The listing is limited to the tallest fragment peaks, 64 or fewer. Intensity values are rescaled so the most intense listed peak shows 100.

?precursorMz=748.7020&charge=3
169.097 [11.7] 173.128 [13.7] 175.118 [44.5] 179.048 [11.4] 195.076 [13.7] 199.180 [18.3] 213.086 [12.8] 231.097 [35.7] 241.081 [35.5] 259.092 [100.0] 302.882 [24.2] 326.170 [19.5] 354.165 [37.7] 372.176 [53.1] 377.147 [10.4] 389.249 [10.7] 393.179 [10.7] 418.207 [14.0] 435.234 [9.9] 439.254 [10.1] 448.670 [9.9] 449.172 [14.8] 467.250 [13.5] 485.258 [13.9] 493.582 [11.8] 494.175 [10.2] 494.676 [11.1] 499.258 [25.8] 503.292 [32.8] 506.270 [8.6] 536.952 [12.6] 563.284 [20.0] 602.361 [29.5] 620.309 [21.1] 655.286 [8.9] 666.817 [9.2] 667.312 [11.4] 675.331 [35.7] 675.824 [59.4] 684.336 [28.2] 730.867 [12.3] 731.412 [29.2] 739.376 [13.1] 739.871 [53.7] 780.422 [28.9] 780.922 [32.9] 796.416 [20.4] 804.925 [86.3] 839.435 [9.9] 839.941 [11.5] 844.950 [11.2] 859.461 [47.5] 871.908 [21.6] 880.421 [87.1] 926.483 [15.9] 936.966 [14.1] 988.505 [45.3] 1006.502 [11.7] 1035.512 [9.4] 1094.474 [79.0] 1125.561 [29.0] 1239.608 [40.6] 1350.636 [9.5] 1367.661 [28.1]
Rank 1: EELLC[Trioxidation]LKQNHEQEVNTLR
Match confidence: tentative
Other contenders: EELIC[Trioxidation]LKQNHEQEVNTLR (tentative)
Measured neutral mass: 2243.084 Da
Identified fragments (first sequence): {"y1": 175.118, "y3": 389.249, "y4": 503.292, "y5": 602.361, "y7": 859.461, "y8": 988.505, "y9": 1125.561, "y9(2+)": 563.284, "y10": 1239.608, "y10(2+)": 620.309, "y11": 1367.661, "y11(2+)": 684.336, "y13(2+)": 804.925, "y14(2+)": 880.421, "y15(2+)": 936.966, "b2": 259.092, "b3": 372.176, "b4": 485.258, "y11-17": 1350.636, "y11-18(2+)": 675.331, "y11-17(2+)": 675.824, "y12-18(2+)": 739.376, "y12-17(2+)": 739.871, "y13-17(2+)": 796.416, "y14-17(2+)": 871.908, "b2-18": 241.081, "b3-18": 354.165, "b4-18": 467.250, "a2": 231.097, "int. C[Trioxidation]LK": 393.179}

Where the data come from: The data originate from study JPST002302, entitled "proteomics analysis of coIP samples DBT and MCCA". The sample originates from Mus musculus. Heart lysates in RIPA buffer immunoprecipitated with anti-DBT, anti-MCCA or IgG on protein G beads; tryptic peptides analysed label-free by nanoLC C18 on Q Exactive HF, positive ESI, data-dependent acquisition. Protease used: trypsin. Fragmented using HCD.